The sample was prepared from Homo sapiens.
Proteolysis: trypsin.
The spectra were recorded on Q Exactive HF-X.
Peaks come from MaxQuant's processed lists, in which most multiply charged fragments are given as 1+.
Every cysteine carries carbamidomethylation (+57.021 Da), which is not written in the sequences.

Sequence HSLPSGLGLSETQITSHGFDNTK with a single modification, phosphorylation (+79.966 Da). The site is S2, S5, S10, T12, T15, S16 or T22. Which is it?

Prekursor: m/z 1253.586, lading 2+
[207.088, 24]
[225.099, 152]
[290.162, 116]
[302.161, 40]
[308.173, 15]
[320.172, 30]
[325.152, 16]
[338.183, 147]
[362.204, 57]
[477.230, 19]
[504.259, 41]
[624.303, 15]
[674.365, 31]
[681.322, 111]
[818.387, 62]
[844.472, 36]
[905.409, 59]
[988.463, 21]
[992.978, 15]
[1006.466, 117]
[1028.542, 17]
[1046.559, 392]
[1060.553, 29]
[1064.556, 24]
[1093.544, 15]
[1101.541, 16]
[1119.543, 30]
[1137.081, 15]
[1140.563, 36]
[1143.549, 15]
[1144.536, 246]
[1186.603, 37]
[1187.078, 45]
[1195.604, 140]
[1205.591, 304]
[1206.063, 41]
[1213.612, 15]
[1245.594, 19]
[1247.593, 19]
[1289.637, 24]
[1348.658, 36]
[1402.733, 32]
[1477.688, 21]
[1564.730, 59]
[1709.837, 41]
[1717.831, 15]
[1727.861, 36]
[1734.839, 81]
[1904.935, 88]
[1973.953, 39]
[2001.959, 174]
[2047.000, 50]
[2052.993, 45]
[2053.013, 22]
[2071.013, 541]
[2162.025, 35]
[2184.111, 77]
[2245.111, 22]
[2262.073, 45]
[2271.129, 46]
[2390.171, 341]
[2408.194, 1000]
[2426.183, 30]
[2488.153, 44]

S5 carries the modification: HSLPS(+79.97)GLGLSETQITSHGFDNTK. S5, not S2, is consistent with b2 at 225.099 and b3 at 338.183. y14 at 1564.730, y16 at 1734.839 and y18 at 1904.935 can be explained by S5 but not by S10. When tested against y14 at 1564.730, y16 at 1734.839 and y18 at 1904.935, the placement at S5 holds and the placement at T12 does not.

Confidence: very strong
Annotated peaks: {"362.204": "y3", "477.230": "y4", "624.303": "y5", "681.322": "y6", "818.387": "y7", "905.409": "y8", "1006.466": "y9", "1119.543": "y10", "1247.593": "y11", "1348.658": "y12", "1477.688": "y13", "1564.730": "y14", "1734.839": "y16", "1904.935": "y18", "225.099": "b2", "338.183": "b3", "988.463": "y9-H2O", "1101.541": "y10-H2O", "1717.831": "y16-NH3", "1973.953": "y19-H3PO4", "2071.013": "y20-H3PO4", "2184.111": "y21-H3PO4", "2271.129": "y22-H3PO4", "207.088": "b2-H2O", "320.172": "b3-H2O", "504.259": "b5-H3PO4", "674.365": "b7-H3PO4", "844.472": "b9-H3PO4", "1060.553": "b11-H3PO4", "1289.637": "b13-H3PO4", "1402.733": "b14-H3PO4", "1727.861": "b17-H3PO4", "2047.000": "b20-H3PO4", "2262.073": "b22-H3PO4"}